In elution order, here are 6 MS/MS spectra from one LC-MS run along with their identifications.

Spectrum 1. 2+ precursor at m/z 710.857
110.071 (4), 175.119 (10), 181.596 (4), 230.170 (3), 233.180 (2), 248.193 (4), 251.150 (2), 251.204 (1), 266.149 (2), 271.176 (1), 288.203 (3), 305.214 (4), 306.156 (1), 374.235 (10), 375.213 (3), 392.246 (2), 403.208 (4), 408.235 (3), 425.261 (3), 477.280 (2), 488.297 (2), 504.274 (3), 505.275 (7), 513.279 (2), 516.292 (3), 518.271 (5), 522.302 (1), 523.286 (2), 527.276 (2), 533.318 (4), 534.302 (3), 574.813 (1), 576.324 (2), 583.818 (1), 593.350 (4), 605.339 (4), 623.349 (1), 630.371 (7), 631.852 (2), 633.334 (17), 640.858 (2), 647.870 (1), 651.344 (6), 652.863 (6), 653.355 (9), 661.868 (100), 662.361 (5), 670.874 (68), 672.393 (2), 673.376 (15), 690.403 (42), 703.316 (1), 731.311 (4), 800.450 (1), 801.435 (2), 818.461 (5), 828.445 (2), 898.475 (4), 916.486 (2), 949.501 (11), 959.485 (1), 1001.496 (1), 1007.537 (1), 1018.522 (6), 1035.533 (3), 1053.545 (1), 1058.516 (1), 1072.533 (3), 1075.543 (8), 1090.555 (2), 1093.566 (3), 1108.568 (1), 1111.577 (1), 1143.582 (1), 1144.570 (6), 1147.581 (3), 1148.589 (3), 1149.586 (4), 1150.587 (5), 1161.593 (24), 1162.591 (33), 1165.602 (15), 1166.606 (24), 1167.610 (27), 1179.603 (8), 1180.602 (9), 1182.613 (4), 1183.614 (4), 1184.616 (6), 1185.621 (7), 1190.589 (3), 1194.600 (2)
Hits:
1. [TMTpro]-S[Phospho]MQPPAHLR - 0.99
Calculated mass: 1419.7019 Da
Backbone bonds with an ion: 7 of 8
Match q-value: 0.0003
Observed mass: 1419.699 Da
Interpreted peaks: 110.071 = immonium H; 175.119 = y1; 266.149 = internal PPA; 271.176 = y2-NH3; 288.203 = y2; 305.214 = intact tag; 306.156 = internal PAH; 403.208 = internal PPAH; 408.235 = y3-NH3; 425.261 = y3; 505.275 = b2-H3PO4; 516.292 = internal PPAHL; 518.271 = b7-H3PO4++; 574.813 = b8-H3PO4++; 576.324 = y5-NH3; 593.350 = y5; 633.334 = b3-H3PO4; 661.868 = precursor-H3PO4++; 673.376 = y6-NH3; 690.403 = y6; 703.316 = a3; 731.311 = b3; 801.435 = y7-NH3; 818.461 = y7; 898.475 = b6-H3PO4; 949.501 = y8; 1035.533 = b7-H3PO4

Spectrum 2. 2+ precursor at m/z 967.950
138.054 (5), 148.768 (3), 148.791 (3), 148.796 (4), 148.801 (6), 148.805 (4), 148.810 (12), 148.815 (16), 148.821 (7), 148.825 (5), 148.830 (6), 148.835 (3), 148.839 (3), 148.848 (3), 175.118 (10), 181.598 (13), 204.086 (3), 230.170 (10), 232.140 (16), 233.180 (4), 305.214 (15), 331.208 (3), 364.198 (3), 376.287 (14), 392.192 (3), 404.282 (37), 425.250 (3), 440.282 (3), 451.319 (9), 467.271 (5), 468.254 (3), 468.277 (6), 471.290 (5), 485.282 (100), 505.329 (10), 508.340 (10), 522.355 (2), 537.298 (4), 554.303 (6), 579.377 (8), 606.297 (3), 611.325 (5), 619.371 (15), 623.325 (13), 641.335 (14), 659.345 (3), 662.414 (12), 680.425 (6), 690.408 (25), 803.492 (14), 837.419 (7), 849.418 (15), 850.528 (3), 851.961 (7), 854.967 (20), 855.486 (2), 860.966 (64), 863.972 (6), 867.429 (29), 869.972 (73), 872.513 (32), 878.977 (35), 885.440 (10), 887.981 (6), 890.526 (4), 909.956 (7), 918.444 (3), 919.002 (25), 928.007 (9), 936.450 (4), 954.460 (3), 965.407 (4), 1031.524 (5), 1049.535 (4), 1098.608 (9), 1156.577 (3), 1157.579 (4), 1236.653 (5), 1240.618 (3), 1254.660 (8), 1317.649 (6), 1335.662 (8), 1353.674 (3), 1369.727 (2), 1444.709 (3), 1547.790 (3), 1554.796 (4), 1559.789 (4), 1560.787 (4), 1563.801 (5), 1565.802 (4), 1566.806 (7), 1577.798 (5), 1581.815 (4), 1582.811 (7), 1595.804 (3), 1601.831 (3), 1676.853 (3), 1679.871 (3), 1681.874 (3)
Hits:
1. [TMTpro]-VTNAIS[Phospho]PESS[Phospho]PGVGR - 0.98
Calculated mass: 1933.8872 Da
Backbone bonds with an ion: 10 of 14
Observed mass: 1933.885 Da
Interpreted peaks: 175.118 = y1; 232.140 = y2; 305.214 = intact tag; 331.208 = y3; 376.287 = a1; 404.282 = b1; 468.254 = y5-NH3; 485.282 = y5; 505.329 = b2; 554.303 = y6-H3PO4; 619.371 = b3; 641.335 = y7-H3PO4; 662.414 = a4; 690.408 = b4; 803.492 = b5; 867.429 = y9-H3PO4; 872.513 = b6-H3PO4; 965.407 = y9; 1049.535 = b7-H2O; 1098.608 = b8-H3PO4

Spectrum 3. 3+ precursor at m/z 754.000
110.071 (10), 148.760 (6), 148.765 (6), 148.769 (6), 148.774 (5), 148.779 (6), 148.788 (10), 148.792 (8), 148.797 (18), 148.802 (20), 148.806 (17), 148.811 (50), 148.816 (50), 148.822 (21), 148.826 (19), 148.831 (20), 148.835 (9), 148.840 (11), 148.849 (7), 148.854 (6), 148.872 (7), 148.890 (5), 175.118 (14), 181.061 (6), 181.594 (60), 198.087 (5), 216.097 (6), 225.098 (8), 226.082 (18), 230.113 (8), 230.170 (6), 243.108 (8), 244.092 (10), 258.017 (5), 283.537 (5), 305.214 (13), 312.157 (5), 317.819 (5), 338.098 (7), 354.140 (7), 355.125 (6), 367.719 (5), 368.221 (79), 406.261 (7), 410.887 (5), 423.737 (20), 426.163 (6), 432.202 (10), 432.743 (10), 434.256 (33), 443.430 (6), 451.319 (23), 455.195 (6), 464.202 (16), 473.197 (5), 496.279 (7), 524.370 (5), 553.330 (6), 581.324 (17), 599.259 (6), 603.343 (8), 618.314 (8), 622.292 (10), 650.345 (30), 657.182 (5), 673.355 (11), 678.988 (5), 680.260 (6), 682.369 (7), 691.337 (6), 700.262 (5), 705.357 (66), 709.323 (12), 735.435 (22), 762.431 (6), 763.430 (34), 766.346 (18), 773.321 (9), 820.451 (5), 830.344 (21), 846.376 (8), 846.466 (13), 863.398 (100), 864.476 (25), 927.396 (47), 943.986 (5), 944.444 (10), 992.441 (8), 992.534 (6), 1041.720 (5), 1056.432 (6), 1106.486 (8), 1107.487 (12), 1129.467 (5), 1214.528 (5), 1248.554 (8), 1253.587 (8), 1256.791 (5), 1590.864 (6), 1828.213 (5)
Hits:
1. [TMTpro]-EFS[Phospho]LTQNEPGSSNM[Oxidation]YR - 0.95
Calculated mass: 2258.9840 Da
Backbone bonds with an ion: 8 of 15
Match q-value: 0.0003
Observed mass: 2258.978 Da
Interpreted peaks: 175.118 = y1; 305.214 = intact tag; 406.261 = a1; 432.202 = y8-CH4SO++; 434.256 = b1; 455.195 = y8-H2O++; 464.202 = y8++; 473.197 = internal TQNE; 553.330 = a2; 581.324 = b2; 599.259 = y4; 622.292 = y5-CH4SO; 650.345 = b3-H3PO4; 709.323 = y6-CH4SO; 763.430 = b4-H3PO4; 766.346 = y7-CH4SO; 773.321 = y6; 830.344 = y7; 863.398 = y8-CH4SO; 864.476 = b5-H3PO4; 927.396 = y8; 944.444 = b5-H2O; 992.441 = y9-CH4SO; 992.534 = b6-H3PO4; 1056.432 = y9; 1106.486 = y10-CH4SO

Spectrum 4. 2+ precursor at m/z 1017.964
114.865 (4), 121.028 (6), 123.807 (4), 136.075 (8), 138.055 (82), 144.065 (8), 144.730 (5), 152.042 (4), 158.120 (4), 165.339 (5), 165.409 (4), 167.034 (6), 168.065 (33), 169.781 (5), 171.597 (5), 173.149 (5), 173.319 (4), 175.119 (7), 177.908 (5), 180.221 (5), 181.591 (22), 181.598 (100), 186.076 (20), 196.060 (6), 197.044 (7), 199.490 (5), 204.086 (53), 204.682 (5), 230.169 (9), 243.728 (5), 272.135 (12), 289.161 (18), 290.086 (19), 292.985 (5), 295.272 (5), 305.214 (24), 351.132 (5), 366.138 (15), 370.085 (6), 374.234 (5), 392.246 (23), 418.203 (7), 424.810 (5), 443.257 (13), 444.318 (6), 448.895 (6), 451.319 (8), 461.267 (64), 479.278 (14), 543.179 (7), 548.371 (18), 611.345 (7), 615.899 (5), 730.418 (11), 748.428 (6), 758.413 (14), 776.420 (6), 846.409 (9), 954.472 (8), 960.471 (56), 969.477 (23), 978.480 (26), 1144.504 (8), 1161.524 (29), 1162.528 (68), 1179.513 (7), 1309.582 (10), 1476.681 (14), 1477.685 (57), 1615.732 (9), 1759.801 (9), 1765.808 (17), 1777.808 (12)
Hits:
1. [TMTpro]-SS[Phospho]PAFPGGTSSAWENR - 0.85
Calculated mass: 2033.9169 Da
Backbone bonds with an ion: 6 of 15
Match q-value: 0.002
Observed mass: 2033.913 Da
Interpreted peaks: 175.119 = y1; 272.135 = y2-NH3; 289.161 = y2; 305.214 = intact tag; 392.246 = b1; 418.203 = y3; 461.267 = b2-H3PO4; 776.420 = b5-H3PO4; 1144.504 = y11-NH3; 1161.524 = y11; 1476.681 = y14

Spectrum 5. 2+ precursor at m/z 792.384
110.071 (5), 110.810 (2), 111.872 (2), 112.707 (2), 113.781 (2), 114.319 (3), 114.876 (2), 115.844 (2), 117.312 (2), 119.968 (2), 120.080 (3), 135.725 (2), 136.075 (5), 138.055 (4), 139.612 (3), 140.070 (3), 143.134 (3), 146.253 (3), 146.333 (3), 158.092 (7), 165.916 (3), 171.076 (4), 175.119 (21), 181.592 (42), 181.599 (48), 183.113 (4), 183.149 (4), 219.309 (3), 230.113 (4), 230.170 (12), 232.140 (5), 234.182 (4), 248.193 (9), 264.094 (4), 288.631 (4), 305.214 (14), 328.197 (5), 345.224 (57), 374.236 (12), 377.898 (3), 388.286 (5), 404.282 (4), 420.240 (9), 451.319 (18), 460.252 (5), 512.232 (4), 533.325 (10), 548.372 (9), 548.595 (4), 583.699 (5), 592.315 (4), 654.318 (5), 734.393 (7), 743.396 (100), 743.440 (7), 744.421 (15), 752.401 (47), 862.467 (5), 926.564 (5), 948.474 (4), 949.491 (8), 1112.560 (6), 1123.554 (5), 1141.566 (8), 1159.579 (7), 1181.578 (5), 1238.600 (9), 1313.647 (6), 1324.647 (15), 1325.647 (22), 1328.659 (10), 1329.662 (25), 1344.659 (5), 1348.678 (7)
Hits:
1. [TMTpro]-S[Phospho]YSSTLTDLGR - 0.99
Calculated mass: 1582.7565 Da
Backbone bonds with an ion: 7 of 10
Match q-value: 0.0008
Observed mass: 1582.753 Da
Interpreted peaks: 136.075 = immonium Y; 158.092 = y1-NH3; 175.119 = y1; 232.140 = y2; 305.214 = intact tag; 328.197 = y3-NH3; 345.224 = y3; 460.252 = y4; 743.396 = precursor-H3PO4++; 862.467 = y8; 949.491 = y9; 1112.560 = y10; 1141.566 = b8-H3PO4

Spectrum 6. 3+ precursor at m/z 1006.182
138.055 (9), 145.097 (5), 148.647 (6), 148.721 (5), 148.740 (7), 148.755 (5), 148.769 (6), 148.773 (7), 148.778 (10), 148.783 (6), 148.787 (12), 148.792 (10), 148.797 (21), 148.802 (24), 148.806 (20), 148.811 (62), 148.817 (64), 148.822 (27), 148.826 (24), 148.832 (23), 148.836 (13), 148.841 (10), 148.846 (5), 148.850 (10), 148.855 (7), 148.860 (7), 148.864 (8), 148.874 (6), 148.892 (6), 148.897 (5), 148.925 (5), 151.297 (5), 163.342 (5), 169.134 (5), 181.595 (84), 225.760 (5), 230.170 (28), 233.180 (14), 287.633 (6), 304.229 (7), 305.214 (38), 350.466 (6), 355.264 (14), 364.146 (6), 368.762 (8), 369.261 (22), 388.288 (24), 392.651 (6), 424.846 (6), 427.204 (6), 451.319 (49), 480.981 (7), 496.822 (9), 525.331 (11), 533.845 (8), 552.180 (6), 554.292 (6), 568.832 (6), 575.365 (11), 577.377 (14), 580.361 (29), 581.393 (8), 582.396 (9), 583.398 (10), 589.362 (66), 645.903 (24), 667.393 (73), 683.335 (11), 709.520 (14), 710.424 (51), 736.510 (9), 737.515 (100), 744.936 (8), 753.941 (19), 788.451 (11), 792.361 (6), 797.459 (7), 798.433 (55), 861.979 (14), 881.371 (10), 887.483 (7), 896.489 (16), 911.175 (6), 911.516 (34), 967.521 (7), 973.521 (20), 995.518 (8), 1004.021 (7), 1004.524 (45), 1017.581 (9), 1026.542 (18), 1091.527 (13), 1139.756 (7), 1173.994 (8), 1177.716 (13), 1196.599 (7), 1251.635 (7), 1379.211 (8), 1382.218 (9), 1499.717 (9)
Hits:
1. [TMTpro]-K[TMTpro]PGTGQLESSES[Phospho]TDLMSEK[TMTpro] - 0.90
2. [TMTpro]-K[TMTpro]PGTGQLESSEST[Phospho]DLMSEK[TMTpro] - 0.05
The fragments leave the site open.
Calculated mass: 3015.5293 Da
Backbone bonds with an ion: 15 of 18
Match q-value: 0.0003
Observed mass: 3015.524 Da
Interpreted peaks (first sequence): 305.214 = intact tag; 369.261 = b1++; 451.319 = y1; 496.822 = b4++; 525.331 = b5++; 554.292 = internal PGTGQL; 580.361 = y2; 589.362 = b6++; 645.903 = b7++; 667.393 = y3; 709.520 = a1; 710.424 = b8++; 737.515 = b1; 744.936 = b9-H2O++; 753.941 = b9++; 788.451 = b10-H2O++; 797.459 = b10++; 798.433 = y4; 861.979 = b11++; 896.489 = b12-H3PO4++; 911.516 = y5; 973.521 = precursor-H3PO4+++; 1004.524 = b14-H3PO4++; 1026.542 = y6; 1091.527 = y18-H3PO4++; 1177.716 = b6; 1499.717 = y11-H3PO4

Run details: organism=Mus musculus. The study asks which genetic factors drive protein phosphorylation across genetically diverse mice. Heart, kidney and liver from one male and one female mouse of each of 58 Collaborative Cross strains were profiled for proteins, phosphopeptides and transcripts. Phosphorylation QTL were mapped and mediation analysis identified kinases and other regulators. Each run is a TMT multiplex of many mice. Urea lysis, reduction/alkylation, Lys-C/trypsin digestion, TMT16plex (heart, kidney) or TMT11plex (liver) labelling with pooled reference channel, Fe-NTA phosphopeptide enrichment; nanoLC on Orbitrap Eclipse/Lumos, SPS-MS3, FAIMS. Digestion protease: trypsin. Peptide fragmentation: HCD.